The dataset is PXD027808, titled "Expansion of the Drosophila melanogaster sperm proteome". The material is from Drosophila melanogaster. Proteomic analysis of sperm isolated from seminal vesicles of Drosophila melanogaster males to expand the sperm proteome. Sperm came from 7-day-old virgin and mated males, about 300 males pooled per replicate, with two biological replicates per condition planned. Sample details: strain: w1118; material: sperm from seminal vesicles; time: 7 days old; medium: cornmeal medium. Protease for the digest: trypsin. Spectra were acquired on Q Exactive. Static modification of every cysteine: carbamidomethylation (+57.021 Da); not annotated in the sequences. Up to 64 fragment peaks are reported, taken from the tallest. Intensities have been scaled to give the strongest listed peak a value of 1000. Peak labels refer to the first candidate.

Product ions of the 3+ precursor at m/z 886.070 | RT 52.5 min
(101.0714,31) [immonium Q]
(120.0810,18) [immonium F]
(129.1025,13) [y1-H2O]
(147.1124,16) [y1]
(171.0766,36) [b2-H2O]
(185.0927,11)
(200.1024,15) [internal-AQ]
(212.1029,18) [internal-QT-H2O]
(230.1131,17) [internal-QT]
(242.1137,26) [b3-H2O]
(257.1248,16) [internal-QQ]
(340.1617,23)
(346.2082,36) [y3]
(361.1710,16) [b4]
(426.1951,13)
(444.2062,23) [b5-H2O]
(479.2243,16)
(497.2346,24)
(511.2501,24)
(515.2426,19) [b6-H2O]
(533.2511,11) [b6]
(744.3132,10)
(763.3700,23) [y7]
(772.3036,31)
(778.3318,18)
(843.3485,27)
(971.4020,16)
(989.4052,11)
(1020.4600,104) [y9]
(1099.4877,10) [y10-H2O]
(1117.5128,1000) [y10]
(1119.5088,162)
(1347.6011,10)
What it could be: {"STATTATSDFAQQTQPPCSCGIAQK": "fairly high"}
Calculated monoisotopic mass: 2655.1905 Da | Explained intensity: 79% | Bonds covered: 7 of 24 | Neutral mass: 2655.188 Da | Order taken from the database: S1-T4, T5-A6, T7-Q15, P17-C18, S19-I22, A23-Q24